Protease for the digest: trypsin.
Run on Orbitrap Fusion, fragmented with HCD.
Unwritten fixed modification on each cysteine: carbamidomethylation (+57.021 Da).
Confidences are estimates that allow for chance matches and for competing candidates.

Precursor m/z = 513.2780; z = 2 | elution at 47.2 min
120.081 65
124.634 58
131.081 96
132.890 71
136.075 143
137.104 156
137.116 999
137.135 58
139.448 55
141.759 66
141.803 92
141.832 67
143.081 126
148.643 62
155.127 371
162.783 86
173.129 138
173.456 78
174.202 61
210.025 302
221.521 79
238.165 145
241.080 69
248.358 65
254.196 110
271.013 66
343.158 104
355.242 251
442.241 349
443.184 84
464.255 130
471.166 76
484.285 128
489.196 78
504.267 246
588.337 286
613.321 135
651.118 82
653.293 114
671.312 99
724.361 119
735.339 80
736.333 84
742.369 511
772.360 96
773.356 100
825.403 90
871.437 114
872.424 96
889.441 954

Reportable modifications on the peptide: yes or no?
Yes; a heavy SILAC label on K1 and a heavy SILAC label on K8.

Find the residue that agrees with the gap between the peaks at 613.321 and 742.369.
A difference of 129.048 is observed; it matches glutamate (E), residue mass 129.043.

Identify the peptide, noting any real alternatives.
- K[Label:13C(6)15N(2)]FEEETVK[Label:13C(6)15N(2)]: confident

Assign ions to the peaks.
  155.127 y1
  254.196 y2
  355.242 y3
  484.285 y4
  613.321 y5
  742.369 y6
  889.441 y7
  671.312 b5
  772.360 b6
  871.437 b7
  137.116 y1-H2O
  724.361 y6-H2O
  653.293 b5-H2O
  504.267 parent-H2O++
  120.081 Imm-F